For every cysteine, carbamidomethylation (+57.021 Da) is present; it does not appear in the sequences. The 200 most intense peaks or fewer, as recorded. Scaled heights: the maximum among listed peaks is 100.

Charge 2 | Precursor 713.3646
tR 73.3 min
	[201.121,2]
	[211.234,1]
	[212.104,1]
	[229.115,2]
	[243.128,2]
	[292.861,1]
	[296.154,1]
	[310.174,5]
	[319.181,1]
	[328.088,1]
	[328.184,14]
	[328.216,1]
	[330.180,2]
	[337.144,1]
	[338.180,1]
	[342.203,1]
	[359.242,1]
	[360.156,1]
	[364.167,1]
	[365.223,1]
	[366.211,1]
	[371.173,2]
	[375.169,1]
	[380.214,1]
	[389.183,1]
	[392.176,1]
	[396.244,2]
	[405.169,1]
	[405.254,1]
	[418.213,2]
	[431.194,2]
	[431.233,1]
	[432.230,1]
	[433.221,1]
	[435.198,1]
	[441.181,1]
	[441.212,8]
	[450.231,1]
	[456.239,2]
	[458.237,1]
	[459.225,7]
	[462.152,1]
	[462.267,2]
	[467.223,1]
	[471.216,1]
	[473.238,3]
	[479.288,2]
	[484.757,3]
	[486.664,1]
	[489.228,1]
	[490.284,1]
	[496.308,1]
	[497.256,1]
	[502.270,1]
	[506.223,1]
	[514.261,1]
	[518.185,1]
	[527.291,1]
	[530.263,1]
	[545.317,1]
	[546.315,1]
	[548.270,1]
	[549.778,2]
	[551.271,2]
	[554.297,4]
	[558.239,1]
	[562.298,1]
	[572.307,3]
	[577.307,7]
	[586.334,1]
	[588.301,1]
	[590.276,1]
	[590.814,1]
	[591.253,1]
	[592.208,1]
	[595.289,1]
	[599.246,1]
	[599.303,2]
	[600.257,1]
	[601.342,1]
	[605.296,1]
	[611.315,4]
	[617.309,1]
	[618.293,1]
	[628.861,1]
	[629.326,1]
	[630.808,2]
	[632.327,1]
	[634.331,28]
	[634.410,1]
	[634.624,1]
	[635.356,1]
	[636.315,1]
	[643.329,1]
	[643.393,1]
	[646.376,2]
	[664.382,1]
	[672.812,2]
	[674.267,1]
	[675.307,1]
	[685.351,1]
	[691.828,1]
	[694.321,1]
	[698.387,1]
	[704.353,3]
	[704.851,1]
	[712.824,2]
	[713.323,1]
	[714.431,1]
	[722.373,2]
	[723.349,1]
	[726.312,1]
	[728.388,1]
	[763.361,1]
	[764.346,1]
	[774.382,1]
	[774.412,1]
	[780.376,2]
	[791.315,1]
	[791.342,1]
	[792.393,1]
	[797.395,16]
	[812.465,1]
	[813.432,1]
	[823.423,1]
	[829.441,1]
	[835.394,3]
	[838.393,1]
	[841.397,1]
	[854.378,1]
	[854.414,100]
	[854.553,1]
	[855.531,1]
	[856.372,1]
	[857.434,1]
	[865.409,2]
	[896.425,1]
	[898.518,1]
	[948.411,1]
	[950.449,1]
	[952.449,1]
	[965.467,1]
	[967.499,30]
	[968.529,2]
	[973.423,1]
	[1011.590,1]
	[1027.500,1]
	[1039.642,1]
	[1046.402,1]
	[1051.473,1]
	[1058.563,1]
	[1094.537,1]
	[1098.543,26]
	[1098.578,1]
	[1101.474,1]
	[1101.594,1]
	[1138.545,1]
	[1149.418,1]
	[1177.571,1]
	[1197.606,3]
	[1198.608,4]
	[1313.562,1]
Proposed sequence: EVVMLGYGSMIAR, probability 99%
PTMs: none | Molecular formula: C62H104N16O18S2 | Theoretical neutral mass: 1424.7156 Da | Matched intensity: 64% | Cleavages seen: 9 of 12
Annotated peaks: 854.414 y8 | 967.499 y9 | 634.331 y6 | 1098.543 y10 | 797.395 y7 | 328.184 b3 | 441.212 b4-H2O | 459.225 b4 | 577.307 y5 | 310.174 b3-H2O | 554.297 b5-H2O | 611.315 b6-H2O | 1198.608 y11 isotope | 704.353 precursor-H2O(2+) | 572.307 b5 | 1197.606 y11 | 599.303 y11(2+) | 201.121 a2 | 549.778 y10(2+) | 780.376 y7-NH3 | 229.115 b2 | 490.284 y4 | 617.309 y6-NH3 | 359.242 y3 | 704.851 precursor-H2O(2+) isotope | 431.233 a4 | 389.183 int. GSMI | 629.326 b6 | 792.393 b7 | 774.382 b7-H2O

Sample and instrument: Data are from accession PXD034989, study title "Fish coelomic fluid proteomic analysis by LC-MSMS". The protease here was trypsin. Measurements were performed with timsTOF Pro as the instrument.